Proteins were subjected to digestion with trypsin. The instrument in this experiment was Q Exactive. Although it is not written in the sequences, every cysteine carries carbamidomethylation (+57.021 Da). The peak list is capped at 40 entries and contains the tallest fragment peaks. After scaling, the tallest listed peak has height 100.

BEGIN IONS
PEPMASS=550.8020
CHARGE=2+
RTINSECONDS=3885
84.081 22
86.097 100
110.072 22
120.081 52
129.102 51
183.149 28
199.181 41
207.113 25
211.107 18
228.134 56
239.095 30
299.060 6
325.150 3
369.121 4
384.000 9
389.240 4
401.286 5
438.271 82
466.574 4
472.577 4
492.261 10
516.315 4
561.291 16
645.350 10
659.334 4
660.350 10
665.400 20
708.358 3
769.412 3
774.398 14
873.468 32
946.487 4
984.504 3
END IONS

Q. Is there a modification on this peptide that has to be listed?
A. None to report.

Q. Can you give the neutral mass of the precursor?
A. The m/z less the proton mass (1.00728), all multiplied by 2, is 1099.589 Da.

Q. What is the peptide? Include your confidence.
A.
- VQVNVGDLEK (almost certain)

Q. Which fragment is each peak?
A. imm K-NH3 (84.081) | imm L/I (86.097) | y1-H2O+ (129.102) | b2-NH3+ (211.107) | b2+ (228.134) | y3+ (389.240) | y9-H2O++ (492.261) | y5+ (561.291) | y6+ (660.350) | y7+ (774.398) | y8+ (873.468) | y9-NH3+ (984.504)

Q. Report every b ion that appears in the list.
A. b2.

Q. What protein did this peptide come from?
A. Glyoxalase 1 (glod-4, Q09253), residues 136 to 145.